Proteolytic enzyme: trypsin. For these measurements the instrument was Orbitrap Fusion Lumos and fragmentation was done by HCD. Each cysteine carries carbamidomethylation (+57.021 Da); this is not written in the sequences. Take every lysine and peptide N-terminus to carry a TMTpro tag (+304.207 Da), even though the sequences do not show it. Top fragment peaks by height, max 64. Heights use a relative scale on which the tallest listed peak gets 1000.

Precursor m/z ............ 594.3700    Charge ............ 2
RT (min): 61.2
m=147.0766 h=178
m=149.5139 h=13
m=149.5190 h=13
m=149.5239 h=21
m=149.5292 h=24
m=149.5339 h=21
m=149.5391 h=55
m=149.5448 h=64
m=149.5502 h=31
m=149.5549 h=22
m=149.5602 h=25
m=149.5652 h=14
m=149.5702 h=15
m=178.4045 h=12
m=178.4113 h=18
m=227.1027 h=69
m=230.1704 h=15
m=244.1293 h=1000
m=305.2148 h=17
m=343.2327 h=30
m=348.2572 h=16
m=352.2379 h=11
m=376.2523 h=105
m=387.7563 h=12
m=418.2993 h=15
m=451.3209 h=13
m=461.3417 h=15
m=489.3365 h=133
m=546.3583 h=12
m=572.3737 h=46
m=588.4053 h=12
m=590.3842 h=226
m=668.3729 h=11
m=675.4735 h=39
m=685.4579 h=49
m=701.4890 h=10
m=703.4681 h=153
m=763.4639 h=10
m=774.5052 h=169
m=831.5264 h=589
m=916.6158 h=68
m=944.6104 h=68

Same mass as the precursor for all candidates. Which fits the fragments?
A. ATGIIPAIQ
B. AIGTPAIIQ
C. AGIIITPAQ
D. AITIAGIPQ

Choose D, AITIAGIPQ.

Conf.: almost certain
Peak annotations:
147.0766  y1
244.1293  y2
376.2523  b1
489.3365  b2
590.3842  b3
703.4681  b4
774.5052  b5
831.5264  b6
944.6104  b7
227.1027  y2-17
572.3737  b3-18
685.4579  b4-18
348.2572  a1
461.3417  a2
675.4735  a4
916.6158  a7
305.2148  tag ion